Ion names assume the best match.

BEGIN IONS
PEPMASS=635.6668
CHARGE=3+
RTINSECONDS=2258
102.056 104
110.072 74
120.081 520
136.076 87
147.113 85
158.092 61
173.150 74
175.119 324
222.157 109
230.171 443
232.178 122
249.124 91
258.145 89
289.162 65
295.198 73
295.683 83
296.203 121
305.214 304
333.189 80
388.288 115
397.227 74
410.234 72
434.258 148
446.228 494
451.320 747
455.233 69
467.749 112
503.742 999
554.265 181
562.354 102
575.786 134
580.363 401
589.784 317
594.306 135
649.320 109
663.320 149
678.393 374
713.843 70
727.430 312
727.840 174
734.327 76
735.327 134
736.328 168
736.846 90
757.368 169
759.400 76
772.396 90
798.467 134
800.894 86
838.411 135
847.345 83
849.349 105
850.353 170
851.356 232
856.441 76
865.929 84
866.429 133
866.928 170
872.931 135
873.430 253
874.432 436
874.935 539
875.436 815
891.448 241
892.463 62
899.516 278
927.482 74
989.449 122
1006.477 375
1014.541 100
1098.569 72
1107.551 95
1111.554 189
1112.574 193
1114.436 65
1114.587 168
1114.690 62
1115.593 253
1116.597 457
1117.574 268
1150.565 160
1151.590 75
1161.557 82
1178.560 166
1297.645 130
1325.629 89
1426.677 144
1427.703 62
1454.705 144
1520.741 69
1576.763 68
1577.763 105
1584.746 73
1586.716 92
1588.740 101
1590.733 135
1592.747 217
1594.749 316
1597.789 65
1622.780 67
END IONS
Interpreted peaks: E immonium at 102.056; F immonium at 120.081; b2^2 at 295.683; whole tag at 305.214; b1 at 434.258; b5^2 at 446.228; y1 at 451.320; b6^2 at 503.742; b7^2 at 554.265; y2-H2O at 562.354; y2 at 580.363; b8^2 at 589.784; y9-H2O^2 at 649.320; b9^2 at 663.320; y3 at 727.430; b10^2 at 727.840; b4-NH3 at 759.400; y4 at 798.467; b5 at 891.448; y5 at 899.516; b6-NH3 at 989.449; b6 at 1006.477; y6 at 1014.541; y7-H2O at 1111.554; a8 at 1150.565; b8 at 1178.560; b9 at 1325.629; y10-NH3 at 1454.705
Best hit: [+304.2071]-ERGEDDTAFEK[+304.2071]
Match probability: 99%
PTMs: a TMTpro tag on the N-terminus and a TMTpro tag on K11 | Theoretical neutral mass: 1903.9773 Da | Explained intensity: 40% | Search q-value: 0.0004

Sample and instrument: Species: Arabidopsis thaliana. Conditions of this sample: material: seedlings; medium: MS solid medium. Digestion protease: trypsin. These are HCD spectra acquired on Q Exactive HF.